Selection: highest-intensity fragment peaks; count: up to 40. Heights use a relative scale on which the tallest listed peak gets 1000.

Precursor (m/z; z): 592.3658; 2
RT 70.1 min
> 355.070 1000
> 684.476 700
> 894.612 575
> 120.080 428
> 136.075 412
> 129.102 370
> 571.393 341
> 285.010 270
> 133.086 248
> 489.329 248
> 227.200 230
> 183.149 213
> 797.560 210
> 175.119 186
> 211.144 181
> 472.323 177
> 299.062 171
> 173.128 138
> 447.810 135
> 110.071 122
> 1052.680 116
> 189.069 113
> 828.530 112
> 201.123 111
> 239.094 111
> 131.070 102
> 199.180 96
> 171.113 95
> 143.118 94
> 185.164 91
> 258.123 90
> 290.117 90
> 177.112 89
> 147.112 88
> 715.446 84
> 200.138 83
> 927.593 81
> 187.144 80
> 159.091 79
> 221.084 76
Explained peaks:
- y1, 175.119
- y4, 472.323
- y5, 571.393
- y6, 684.476
- y7, 797.560
- y8, 894.612
- y8^2, 447.810
- y10, 1052.680
- b2, 189.069
- b3, 290.117
- y9-H2O^2, 489.329
Potential peptides: {"MGTPLLVALIR": "confident, 99%"}
Formula: C54H98N14O13S | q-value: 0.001 | Source protein: Signal peptide peptidase (spp, A7KX19) | Organism: Drosophila melanogaster | Neutral mass: 1182.717 Da | Specificity: one end was not made by the enzyme

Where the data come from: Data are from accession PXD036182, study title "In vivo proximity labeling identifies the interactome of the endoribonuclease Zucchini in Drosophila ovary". This sample is of Drosophila melanogaster origin. Conditions of this sample: material: ovary; genotype: transgenic Zucchini-TurboID; treatment: bait: Zucchini-TurboID; extract: streptavidin-enriched biotinylated peptides. The peptides result from digestion with trypsin. The instrument was Orbitrap Eclipse, and the fragmentation method was HCD.